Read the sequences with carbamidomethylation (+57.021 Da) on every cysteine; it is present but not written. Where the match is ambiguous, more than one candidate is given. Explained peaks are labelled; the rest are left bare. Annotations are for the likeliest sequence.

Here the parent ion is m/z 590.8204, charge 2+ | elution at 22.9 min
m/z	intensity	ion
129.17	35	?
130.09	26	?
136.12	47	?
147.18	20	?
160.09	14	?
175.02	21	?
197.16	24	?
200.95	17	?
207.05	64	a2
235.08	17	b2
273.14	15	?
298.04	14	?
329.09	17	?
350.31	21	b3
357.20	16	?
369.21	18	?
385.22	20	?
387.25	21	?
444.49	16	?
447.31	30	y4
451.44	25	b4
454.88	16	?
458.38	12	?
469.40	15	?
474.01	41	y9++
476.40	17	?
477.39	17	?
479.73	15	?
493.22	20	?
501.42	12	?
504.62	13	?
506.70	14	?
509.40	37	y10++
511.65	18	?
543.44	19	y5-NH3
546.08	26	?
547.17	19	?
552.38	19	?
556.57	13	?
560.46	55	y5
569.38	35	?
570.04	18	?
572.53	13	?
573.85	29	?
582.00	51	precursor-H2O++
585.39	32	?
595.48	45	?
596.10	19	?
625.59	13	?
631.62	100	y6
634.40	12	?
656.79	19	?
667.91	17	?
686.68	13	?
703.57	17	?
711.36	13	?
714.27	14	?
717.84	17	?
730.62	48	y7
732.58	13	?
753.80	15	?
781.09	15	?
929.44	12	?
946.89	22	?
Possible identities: {"YADTVAISGKR": "99%"}
Modified residues: none
Calculated monoisotopic mass: 1179.6248 Da
Backbone bonds with an ion: 7 of 10
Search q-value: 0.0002
Precursor neutral mass: 1179.626 Da

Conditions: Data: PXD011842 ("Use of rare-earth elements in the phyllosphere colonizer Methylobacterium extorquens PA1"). Species sampled: Methylorubrum extorquens PA1. Conditions of this sample: strain: PA1; material: bacterial cells. Digest: trypsin. The peptide ions were fragmented by HCD; the mass spectrometer was Orbitrap Fusion. Fragment masses are of low resolution, good to about 0.5 m/z.